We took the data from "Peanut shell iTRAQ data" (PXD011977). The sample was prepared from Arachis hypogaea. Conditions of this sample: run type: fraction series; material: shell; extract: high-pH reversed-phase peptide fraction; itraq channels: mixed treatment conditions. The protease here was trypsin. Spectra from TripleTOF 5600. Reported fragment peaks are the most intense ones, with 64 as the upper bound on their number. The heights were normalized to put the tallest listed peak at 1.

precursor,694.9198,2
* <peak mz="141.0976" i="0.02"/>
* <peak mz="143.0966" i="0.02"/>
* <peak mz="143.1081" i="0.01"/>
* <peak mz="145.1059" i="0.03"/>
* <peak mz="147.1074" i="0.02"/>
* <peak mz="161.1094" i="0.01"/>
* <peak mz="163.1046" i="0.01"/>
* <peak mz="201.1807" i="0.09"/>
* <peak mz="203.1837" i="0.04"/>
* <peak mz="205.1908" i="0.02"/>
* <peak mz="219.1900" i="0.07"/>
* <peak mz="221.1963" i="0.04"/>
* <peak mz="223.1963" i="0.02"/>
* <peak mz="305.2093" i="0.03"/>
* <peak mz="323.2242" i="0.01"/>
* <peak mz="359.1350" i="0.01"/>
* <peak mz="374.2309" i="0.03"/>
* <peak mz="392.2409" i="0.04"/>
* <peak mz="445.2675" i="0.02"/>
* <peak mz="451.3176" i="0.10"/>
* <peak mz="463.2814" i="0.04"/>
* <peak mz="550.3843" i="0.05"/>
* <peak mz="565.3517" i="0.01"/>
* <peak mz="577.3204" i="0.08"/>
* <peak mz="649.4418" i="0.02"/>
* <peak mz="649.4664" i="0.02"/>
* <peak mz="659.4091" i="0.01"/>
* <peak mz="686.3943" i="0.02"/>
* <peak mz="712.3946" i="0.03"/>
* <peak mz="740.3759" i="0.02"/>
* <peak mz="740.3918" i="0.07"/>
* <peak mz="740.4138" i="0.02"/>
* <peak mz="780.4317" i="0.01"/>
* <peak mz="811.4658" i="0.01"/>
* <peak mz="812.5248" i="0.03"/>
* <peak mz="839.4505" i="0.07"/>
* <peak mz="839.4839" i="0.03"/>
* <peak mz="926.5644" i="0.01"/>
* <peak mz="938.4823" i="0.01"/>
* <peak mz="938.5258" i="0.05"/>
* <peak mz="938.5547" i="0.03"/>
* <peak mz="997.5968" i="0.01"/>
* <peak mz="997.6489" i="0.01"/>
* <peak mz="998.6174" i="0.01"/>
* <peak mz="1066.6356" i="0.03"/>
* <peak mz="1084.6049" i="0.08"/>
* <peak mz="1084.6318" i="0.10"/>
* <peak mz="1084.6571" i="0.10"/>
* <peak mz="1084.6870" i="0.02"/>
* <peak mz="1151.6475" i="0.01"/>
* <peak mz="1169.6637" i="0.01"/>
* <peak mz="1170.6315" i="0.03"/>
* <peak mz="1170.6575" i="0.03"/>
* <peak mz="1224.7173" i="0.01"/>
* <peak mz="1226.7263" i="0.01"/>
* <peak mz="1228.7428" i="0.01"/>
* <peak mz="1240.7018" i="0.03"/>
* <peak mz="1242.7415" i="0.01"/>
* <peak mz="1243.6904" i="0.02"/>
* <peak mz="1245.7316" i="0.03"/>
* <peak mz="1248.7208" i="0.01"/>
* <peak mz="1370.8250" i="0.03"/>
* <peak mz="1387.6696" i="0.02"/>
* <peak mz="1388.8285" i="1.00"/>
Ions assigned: 392.2409 = b1, 445.2675 = b2-H2O, 451.3176 = y1, 463.2814 = b2, 550.3843 = y2, 577.3204 = b3, 649.4664 = y3, 712.3946 = a4, 740.3918 = b4, 811.4658 = a5, 812.5248 = y4, 839.4505 = b5, 926.5644 = y5, 938.5258 = b6, 997.5968 = y6, 1388.8285 = p
Leading candidate: [+304.2054]-SANYVVK[+304.2054] (firm, 99%)
Modified residues: an iTRAQ 8-plex tag on the N-terminus and an iTRAQ 8-plex tag on K7; Molecular formula: C49[13C]14H105N15[15N]2O17; Monoisotopic mass: 1387.8285 Da; Precursor error: -2.5 ppm; Intensity explained: 55%; Bonds covered: 6 of 6; Neutral mass: 1387.825 Da; Order taken from the database: none